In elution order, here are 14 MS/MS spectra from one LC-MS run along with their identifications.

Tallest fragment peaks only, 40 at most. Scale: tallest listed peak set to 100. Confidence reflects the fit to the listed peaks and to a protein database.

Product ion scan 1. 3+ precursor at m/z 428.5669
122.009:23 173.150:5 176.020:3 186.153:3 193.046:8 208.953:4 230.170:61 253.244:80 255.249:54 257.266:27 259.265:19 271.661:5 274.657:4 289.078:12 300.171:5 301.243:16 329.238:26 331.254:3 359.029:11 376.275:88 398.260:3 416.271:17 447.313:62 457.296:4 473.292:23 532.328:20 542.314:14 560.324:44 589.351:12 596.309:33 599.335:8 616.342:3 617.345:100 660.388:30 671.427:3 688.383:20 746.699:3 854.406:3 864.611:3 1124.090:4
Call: [+229.1629]-VSGSGAC[+45.9877]AK[+229.1629], probability 0.90
Fragment annotation: b5 (617.345) | y1 (376.275) | y2 (447.313) | cleaved tag (230.170) | b4 (560.324) | y3 (596.309) | a6 (660.388) | b1 (329.238) | b3 (473.292) | b6 (688.383) | a4 (532.328) | b2 (416.271) | a1 (301.243) | b4-H2O (542.314) | a5 (589.351) | b5-H2O (599.335) | b2-H2O (398.260)

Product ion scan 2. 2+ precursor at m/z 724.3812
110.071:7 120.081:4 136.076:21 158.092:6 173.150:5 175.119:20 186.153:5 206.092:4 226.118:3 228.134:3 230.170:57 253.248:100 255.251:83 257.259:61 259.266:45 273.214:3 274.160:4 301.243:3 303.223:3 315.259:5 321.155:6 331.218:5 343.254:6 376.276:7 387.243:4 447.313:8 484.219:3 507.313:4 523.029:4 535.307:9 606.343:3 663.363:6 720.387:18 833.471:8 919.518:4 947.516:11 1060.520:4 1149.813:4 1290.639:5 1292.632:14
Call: [+229.1629]-TGFAGGLNYYR, probability 0.99
Precursor error: +1.4 ppm | Bonds covered: 9 of 10 | Organism: Pisum sativum | Residues the ladder does not order: none
Fragment annotation: cleaved tag (230.170) | imm. Y (136.076) | y1 (175.119) | b6 (720.387) | b8 (947.516) | b3 (535.307) | b7 (833.471) | y1-NH3 (158.092) | y2-NH3 (321.155) | b5 (663.363) | b1 (331.218) | a3 (507.313) | a8 (919.518) | imm. F (120.081) | y9 (1060.520) | y3-NH3 (484.219) | internal GGL (228.134) | a1 (303.223) | b4 (606.343)

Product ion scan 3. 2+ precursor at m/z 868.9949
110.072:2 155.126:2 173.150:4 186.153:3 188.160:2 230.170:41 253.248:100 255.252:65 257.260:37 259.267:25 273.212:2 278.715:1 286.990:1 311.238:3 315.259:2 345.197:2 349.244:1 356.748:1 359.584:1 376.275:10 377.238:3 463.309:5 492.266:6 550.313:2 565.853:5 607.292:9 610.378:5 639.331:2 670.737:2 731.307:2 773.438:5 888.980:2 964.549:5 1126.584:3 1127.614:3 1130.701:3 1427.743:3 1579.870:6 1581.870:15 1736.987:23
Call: [+229.1629]-FDDK[+229.1629]YFSK[+229.1629], probability 0.90
Precursor error: -0.1 ppm | Bonds covered: 7 of 7 | Residues the ladder does not order: none
Fragment annotation: cleaved tag (230.170) | prec (1736.987) | y1 (376.275) | b3 (607.292) | b2 (492.266) | y5++ (565.853) | y2 (463.309) | y4 (773.438) | b4 (964.549) | y3 (610.378) | y5 (1130.701) | b5 (1127.614) | b1 (377.238) | a1 (349.244)

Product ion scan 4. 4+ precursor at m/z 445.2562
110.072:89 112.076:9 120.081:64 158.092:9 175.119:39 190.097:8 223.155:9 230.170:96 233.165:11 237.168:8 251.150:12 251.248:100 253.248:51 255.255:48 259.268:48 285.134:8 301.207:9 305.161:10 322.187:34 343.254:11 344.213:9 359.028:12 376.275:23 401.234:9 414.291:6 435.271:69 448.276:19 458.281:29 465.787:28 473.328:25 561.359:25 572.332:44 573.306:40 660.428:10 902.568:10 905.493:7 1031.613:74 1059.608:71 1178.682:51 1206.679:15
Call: [+229.1629]-LDDK[+229.1629]EFHLFR, probability 0.99
Precursor error: +1.6 ppm | Bonds covered: 9 of 9 | Organism: Pisum sativum | Residues the ladder does not order: none
Fragment annotation: cleaved tag (230.170) | imm. H (110.072) | a5 (1031.613) | b5 (1059.608) | y3 (435.271) | imm. F (120.081) | a6 (1178.682) | y4 (572.332) | b3 (573.306) | y1 (175.119) | y2 (322.187) | b2 (458.281) | b4++ (465.787) | b6 (1206.679) | internal HL (251.150) | b1 (343.254) | y2-NH3 (305.161) | internal HL-CO (223.155) | y1-NH3 (158.092) | internal FH (285.134)

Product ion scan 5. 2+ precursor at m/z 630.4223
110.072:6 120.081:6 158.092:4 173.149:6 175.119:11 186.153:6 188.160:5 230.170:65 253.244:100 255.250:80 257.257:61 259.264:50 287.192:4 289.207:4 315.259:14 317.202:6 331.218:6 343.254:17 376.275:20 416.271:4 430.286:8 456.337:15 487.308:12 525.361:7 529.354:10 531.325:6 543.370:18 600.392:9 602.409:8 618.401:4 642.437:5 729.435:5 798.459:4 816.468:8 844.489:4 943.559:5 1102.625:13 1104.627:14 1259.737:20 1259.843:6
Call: [+229.1629]-TVVILEK[+229.1629], probability 0.85; else [+229.1629]-SLLVELK[+229.1629], probability 0.05
Precursor error: +2.7 ppm | Bonds covered: 5 of 6 | Organism: Pisum sativum | Residues the ladder does not order: L5-E6
Fragment annotation (top candidate): cleaved tag (230.170) | y1 (376.275) | y2-H2O (487.308) | b3 (529.354) | y3-H2O (600.392) | b2 (430.286) | b1 (331.218) | b4 (642.437) | y3 (618.401)
Probably co-isolated: [+229.1629]-SVAIESLVGR/2 at m/z 630.38, with y1 (175.119) | b2 (416.271) | y5 (531.325) | b5 (729.435) | b6 (816.468) | y8 (844.489) | y9 (943.559)

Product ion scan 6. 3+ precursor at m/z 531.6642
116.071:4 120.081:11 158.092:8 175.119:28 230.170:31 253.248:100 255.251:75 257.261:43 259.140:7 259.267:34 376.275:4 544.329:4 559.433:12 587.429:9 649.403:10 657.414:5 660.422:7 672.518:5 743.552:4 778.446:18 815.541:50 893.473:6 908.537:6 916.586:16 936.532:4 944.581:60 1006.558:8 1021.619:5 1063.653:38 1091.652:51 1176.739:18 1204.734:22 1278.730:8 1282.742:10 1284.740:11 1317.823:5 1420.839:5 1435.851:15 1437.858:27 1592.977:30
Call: [+229.1629]-K[+229.1629]LDEFLLTR, probability 0.99
Precursor error: +0.3 ppm | Bonds covered: 8 of 8 | Organism: Pisum sativum | Residues the ladder does not order: none
Fragment annotation: b4 (944.581) | b5 (1091.652) | b3 (815.541) | a5 (1063.653) | cleaved tag (230.170) | prec (1592.977) | y1 (175.119) | b6 (1204.734) | y6 (778.446) | a6 (1176.739) | a4 (916.586) | a1 (559.433) | imm. F (120.081) | y5 (649.403) | b1 (587.429) | y1-NH3 (158.092) | y8 (1006.558) | y2-NH3 (259.140) | y7 (893.473) | a2 (672.518) | b7 (1317.823)

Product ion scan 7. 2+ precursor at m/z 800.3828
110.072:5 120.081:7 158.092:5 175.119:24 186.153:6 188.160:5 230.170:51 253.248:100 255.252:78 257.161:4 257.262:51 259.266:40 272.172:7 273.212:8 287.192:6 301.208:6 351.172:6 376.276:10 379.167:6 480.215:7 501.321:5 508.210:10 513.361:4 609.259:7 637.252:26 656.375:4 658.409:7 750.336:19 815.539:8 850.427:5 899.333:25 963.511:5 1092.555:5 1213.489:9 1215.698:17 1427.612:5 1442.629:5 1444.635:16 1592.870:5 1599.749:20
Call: [+229.1629]-C[+45.9877]EEIC[+45.9877]ISGGLVR, probability 0.90
Fragment annotation: cleaved tag (230.170) | b3 (637.252) | b5 (899.333) | y1 (175.119) | prec (1599.749) | b4 (750.336) | b2 (508.210) | b9 (1213.489) | a2 (480.215) | a3 (609.259) | b1 (379.167) | a1 (351.172) | y10 (1092.555) | y8 (850.427) | y1-NH3 (158.092) | y9 (963.511) | y2-NH3 (257.161)

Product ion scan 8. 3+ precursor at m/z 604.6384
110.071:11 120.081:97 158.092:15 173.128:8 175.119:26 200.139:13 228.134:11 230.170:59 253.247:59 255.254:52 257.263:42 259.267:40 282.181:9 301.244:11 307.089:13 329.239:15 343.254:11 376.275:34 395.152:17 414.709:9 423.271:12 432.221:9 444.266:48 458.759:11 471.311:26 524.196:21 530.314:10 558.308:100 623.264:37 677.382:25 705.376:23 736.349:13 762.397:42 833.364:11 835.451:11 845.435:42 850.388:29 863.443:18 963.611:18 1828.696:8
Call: [+229.1629]-VDNFGTVNLVEAC[+45.9877]R, probability 0.90
Organism: Pisum sativum
Fragment annotation: b3 (558.308) | imm. F (120.081) | cleaved tag (230.170) | b2 (444.266) | b6-H2O (845.435) | b5 (762.397) | y5 (623.264) | y7 (850.388) | y1 (175.119) | a4 (677.382) | b4 (705.376) | y4 (524.196) | b6 (863.443) | y3 (395.152) | b1 (329.239) | y1-NH3 (158.092) | internal NL-CO (200.139) | y2-NH3 (307.089) | y6 (736.349) | a1 (301.244) | a6 (835.451) | internal NL (228.134) | y7-NH3 (833.364) | a3 (530.314)

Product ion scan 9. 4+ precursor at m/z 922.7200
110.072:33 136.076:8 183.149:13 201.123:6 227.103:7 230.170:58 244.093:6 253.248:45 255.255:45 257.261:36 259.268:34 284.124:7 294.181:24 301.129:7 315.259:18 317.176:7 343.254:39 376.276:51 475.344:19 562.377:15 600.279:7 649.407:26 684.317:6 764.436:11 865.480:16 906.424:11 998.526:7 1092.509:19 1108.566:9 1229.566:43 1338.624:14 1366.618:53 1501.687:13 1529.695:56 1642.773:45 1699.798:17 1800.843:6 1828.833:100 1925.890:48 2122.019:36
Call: [+229.1629]-IPC[+45.9877]SETWHHYIGEPITVVELNETDSSVK[+229.1629], probability 0.90
Organism: Pisum sativum
Fragment annotation: b13 (1828.833) | cleaved tag (230.170) | b10 (1529.695) | b9 (1366.618) | y1 (376.276) | b14 (1925.890) | b11 (1642.773) | b8 (1229.566) | b1 (343.254) | b16-H2O (2122.019) | imm. H (110.072) | y4 (649.407) | y2 (475.344) | b7 (1092.509) | a1 (315.259) | b12 (1699.798) | y6 (865.480) | y3 (562.377) | a9 (1338.624) | a10 (1501.687) | b6 (906.424) | y5 (764.436) | y8 (1108.566) | imm. Y (136.076) | internal EP (227.103) | internal HY (301.129) | internal GEP (284.124) | internal TV (201.123) | a13 (1800.843) | internal NE (244.093)

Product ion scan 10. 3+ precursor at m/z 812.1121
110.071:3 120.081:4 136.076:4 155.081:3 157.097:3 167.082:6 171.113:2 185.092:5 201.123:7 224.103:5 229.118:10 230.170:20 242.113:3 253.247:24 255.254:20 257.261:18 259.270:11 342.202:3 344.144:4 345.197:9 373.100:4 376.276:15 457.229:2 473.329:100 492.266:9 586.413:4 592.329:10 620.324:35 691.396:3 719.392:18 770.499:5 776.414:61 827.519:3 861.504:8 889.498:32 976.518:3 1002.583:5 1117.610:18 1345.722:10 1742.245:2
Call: [+229.1629]-DFQVGLLDIDIC[+45.9877]GPSIPK[+229.1629], probability 0.90
Organism: Pisum sativum
Fragment annotation: y2 (473.329) | b5 (776.414) | b3 (620.324) | b6 (889.498) | cleaved tag (230.170) | b8 (1117.610) | b4 (719.392) | y1 (376.276) | b10 (1345.722) | internal LD (229.118) | a3 (592.329) | b2 (492.266) | b1 (345.197) | a6 (861.504) | internal SI (201.123) | internal PS-H2O (167.082) | internal PS (185.092) | b7 (1002.583) | internal GPS-H2O (224.103) | y5 (770.499) | internal DID (344.144) | y3 (586.413) | imm. F (120.081) | y6 (827.519) | y7 (976.518) | a4 (691.396) | internal VG (157.097) | internal GPS (242.113) | internal GP (155.081) | internal LLD (342.202) | internal LDID (457.229) | internal GL (171.113)

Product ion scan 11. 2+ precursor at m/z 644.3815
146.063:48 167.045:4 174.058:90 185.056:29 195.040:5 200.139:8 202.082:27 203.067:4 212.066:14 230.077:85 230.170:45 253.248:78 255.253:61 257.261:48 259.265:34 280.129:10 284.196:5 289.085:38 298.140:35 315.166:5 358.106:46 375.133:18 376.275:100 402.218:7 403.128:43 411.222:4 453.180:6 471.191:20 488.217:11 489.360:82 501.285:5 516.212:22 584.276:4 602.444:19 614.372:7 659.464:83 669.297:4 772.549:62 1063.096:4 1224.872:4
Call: [+42.0106]-MDNILGLLK[+229.1629], probability 0.99
Precursor error: +1.0 ppm | Bonds covered: 8 of 8 | Residues the ladder does not order: none
Fragment annotation: y1 (376.275) | b1 (174.058) | internal DN (230.077) | y4 (659.464) | y2 (489.360) | y5 (772.549) | a1 (146.063) | cleaved tag (230.170) | b3 (403.128) | b2 (289.085) | internal DN-CO (202.082) | b4 (516.212) | y3 (602.444) | a3 (375.133) | a4 (488.217) | internal ILG (284.196) | b6-NH3 (669.297)

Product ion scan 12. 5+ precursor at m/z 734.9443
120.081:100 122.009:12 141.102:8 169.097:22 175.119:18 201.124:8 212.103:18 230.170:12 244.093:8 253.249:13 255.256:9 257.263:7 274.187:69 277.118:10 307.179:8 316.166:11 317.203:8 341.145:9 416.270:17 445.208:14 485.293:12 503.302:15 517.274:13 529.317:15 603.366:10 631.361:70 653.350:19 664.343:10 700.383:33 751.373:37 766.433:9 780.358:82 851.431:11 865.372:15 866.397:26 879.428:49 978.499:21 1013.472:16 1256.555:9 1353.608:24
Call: [+229.1629]-SVSQC[+45.9877]VVPAFESAFDLNFTPNEFDSFQDVR, probability 0.90
Fragment annotation: imm. F (120.081) | b5 (780.358) | b4 (631.361) | y2 (274.187) | b6 (879.428) | y6 (751.373) | y7 (866.397) | y11 (1353.608) | internal PA (169.097) | b7 (978.499) | y1 (175.119) | internal PN (212.103) | b2 (416.270) | y8 (1013.472) | b3 (503.302) | internal PAFE (445.208) | y4 (517.274) | cleaved tag (230.170) | b3-H2O (485.293) | internal PAF (316.166) | a6 (851.431) | a4 (603.366) | y5 (664.343) | internal FE (277.118) | internal PNE (341.145) | y10 (1256.555) | internal PA-CO (141.102) | internal NE (244.093) | b1 (317.203)

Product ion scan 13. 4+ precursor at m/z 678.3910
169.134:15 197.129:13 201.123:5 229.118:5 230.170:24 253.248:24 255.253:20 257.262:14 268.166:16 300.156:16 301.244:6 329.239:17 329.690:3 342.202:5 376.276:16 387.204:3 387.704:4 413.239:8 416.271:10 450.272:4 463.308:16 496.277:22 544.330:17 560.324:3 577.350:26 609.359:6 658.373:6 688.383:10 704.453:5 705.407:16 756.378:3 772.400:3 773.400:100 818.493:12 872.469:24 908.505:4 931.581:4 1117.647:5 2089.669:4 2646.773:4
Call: [+229.1629]-VSQNDVPVALDILADILQNSK[+229.1629], probability 0.99
Precursor error: +1.1 ppm | Bonds covered: 13 of 20 | Organism: Pisum sativum | Residues the ladder does not order: P7-L13, A14-D15
Fragment annotation: b5 (773.400) | y3 (577.350) | cleaved tag (230.170) | b6 (872.469) | internal PVALD (496.277) | b1 (329.239) | b3 (544.330) | y4 (705.407) | y2 (463.308) | internal ALD (300.156) | internal PVA (268.166) | y1 (376.276) | internal VP-CO (169.134) | internal VP (197.129) | y5 (818.493) | y4-NH3 (688.383) | b2 (416.271) | internal ALDI (413.239) | internal PVALDI (609.359) | a1 (301.244) | b4 (658.373) | y8 (1117.647) | internal LDI (342.202) | internal LD-CO (201.123) | internal LD (229.118) | y6 (931.581) | y3-NH3 (560.324) | b5-NH3 (756.378)

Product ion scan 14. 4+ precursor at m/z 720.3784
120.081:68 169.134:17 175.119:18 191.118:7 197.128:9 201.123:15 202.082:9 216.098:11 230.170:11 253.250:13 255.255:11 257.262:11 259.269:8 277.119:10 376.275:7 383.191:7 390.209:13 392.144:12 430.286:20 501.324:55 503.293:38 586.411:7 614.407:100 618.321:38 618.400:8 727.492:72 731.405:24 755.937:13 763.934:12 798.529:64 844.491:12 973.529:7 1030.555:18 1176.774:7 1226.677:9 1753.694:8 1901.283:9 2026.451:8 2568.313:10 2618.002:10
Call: [+229.1629]-TVALLAFEDISNC[+45.9877]PVGELLDISQR, probability 0.90
Organism: Pisum sativum
Fragment annotation: b4 (614.407) | b5 (727.492) | imm. F (120.081) | b6 (798.529) | b3 (501.324) | y5 (618.321) | y4 (503.293) | y6 (731.405) | b2 (430.286) | y9 (1030.555) | y1 (175.119) | internal PV-CO (169.134) | internal IS (201.123) | y3 (390.209) | internal FED (392.144) | y7 (844.491) | cleaved tag (230.170) | internal SQ (216.098) | internal FE (277.119) | internal SN (202.082) | internal PV (197.128) | y11 (1226.677) | internal PVGE (383.191) | a4 (586.411) | y8 (973.529)

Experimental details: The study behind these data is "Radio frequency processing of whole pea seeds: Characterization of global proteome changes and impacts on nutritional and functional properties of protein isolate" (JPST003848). Source species: Lathyrus oleraceus subsp. oleraceus. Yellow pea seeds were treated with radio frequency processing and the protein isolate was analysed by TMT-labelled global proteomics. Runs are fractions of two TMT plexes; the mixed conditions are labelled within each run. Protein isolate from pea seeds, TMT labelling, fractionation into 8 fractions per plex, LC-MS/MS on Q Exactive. The sample: material: seed protein isolate. Digestion was done with trypsin. The data come from Q Exactive.